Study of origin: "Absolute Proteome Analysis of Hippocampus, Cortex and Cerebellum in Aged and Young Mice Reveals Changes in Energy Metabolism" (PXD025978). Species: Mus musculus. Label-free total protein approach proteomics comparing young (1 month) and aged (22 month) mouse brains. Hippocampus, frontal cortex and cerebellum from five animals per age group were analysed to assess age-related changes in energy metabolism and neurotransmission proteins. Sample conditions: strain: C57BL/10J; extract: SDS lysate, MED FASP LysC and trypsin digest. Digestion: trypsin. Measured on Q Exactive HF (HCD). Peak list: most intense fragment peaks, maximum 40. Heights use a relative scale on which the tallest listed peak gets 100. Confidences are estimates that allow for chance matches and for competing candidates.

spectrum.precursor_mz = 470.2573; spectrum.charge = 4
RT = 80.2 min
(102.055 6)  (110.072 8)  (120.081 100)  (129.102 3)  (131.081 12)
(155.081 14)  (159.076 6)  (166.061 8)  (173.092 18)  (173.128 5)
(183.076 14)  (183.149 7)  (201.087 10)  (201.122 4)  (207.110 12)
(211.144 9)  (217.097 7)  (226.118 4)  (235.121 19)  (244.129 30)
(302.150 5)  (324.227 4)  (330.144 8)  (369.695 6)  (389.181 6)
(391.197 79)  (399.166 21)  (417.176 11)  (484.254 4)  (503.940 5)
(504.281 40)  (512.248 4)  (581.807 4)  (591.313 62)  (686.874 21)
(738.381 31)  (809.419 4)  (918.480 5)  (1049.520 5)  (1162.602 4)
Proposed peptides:
1. SAIPHPLIMGVIRECGGK (prob. 0.90)
Chemical formula: C82H140N24O22S2
Cleavages seen: 7 of 17
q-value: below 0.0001
Measured neutral mass: 1877.000 Da
Stretches of unproven order: S1-A2, I3-P4, P6-L7, G10-C15, G16-K18
Peak annotations: {"immonium E": 102.06, "immonium H": 110.07, "y1-H2O": 129.10, "y3++": 131.08, "b2": 159.08, "y3-NH3": 244.13, "y14+++": 503.94, "y11++": 581.81, "y13++": 686.87, "y9": 918.48, "y10": 1049.52, "y11": 1162.60}